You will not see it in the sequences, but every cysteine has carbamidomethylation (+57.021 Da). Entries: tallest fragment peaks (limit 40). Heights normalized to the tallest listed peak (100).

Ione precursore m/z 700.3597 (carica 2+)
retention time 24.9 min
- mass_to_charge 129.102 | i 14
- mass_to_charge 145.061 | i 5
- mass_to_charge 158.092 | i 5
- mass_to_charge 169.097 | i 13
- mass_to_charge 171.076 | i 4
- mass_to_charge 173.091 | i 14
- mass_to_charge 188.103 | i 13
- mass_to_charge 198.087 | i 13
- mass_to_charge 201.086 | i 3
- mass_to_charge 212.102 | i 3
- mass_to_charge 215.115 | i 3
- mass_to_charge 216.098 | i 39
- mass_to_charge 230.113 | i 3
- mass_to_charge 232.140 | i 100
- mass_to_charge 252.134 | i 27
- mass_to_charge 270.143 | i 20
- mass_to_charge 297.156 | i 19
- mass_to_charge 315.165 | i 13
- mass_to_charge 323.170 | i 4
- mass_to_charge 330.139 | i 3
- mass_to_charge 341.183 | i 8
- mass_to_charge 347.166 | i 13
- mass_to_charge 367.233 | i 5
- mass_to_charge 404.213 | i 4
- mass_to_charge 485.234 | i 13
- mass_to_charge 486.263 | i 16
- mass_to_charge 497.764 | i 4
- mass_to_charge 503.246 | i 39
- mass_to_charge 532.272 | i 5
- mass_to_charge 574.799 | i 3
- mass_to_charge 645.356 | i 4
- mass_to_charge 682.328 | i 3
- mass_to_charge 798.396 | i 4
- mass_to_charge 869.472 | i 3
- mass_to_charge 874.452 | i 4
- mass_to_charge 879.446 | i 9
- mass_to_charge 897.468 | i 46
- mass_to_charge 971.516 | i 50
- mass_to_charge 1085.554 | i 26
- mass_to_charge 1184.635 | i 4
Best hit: NTVNPTQLQAGEK
Certainty: 99%
Theoretical neutral mass: 1398.7103 Da
Matched intensity: 38%
Species: Frankia alni
Observed mass: 1398.705 Da
Peak identities: 129.102: y1-H2O+, 188.103: a2+, 198.087: b2-H2O+, 216.098: b2+, 297.156: b3-H2O+, 315.165: b3+, 404.213: y4+, 486.263: y9++, 532.272: y5+, 645.356: y6+, 874.452: y8+, 971.516: y9+, 1085.554: y10+, 1184.635: y11+

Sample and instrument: The sample was sourced from Frankia alni. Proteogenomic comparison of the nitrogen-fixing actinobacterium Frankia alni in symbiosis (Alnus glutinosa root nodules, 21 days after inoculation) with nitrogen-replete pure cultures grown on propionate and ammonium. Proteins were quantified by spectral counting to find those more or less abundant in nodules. Protease for the digest: trypsin. These spectra were measured on Q Exactive HF.